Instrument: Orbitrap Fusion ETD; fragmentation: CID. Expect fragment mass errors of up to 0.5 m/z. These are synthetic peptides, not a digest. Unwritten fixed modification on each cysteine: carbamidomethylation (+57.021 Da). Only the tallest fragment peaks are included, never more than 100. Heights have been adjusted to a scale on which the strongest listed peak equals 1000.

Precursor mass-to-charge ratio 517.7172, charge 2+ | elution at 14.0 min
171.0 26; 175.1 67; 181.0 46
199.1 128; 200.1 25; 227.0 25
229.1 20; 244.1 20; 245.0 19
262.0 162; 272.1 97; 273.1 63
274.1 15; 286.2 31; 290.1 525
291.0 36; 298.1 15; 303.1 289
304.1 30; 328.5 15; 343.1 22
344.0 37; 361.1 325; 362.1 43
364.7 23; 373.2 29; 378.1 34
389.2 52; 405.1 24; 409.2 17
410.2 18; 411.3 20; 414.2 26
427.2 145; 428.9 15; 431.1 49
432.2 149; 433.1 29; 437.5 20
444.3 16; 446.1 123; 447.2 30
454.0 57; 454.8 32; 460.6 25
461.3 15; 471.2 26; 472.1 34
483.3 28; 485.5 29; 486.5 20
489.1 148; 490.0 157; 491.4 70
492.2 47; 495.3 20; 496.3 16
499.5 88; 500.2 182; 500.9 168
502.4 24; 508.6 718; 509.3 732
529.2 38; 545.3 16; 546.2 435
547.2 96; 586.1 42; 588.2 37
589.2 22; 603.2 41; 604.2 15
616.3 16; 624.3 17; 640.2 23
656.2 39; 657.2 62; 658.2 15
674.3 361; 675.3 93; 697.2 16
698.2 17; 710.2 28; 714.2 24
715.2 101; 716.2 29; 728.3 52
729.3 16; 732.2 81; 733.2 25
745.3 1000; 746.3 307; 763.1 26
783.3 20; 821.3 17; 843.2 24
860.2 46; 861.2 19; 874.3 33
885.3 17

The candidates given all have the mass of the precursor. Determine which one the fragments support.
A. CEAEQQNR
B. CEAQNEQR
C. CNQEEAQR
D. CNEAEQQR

Answer: B

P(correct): 99%
Marked peaks:
* 175.1 = y1
* 303.1 = y2
* 432.2 = y3
* 546.2 = y4
* 674.3 = y5
* 745.3 = y6
* 874.3 = y7
* 290.1 = b2
* 361.1 = b3
* 489.1 = b4
* 603.2 = b5
* 732.2 = b6
* 860.2 = b7
* 414.2 = y3-H2O
* 529.2 = y4-NH3
* 656.2 = y5-H2O
* 657.2 = y5-NH3
* 728.3 = y6-NH3
* 272.1 = b2-H2O
* 343.1 = b3-H2O
* 471.2 = b4-H2O
* 472.1 = b4-NH3
* 586.1 = b5-NH3
* 714.2 = b6-H2O
* 715.2 = b6-NH3
* 843.2 = b7-NH3
* 262.0 = a2
* 508.6 = p-H2O++
* 362.1 = b3 isotope
* 433.1 = y3 isotope
* 547.2 = y4 isotope
* 604.2 = b5 isotope
* 658.2 = y5-NH3 isotope
* 675.3 = y5 isotope
* 716.2 = b6-NH3 isotope
* 729.3 = y6-NH3 isotope
* 733.2 = b6 isotope
* 746.3 = y6 isotope
* 861.2 = b7 isotope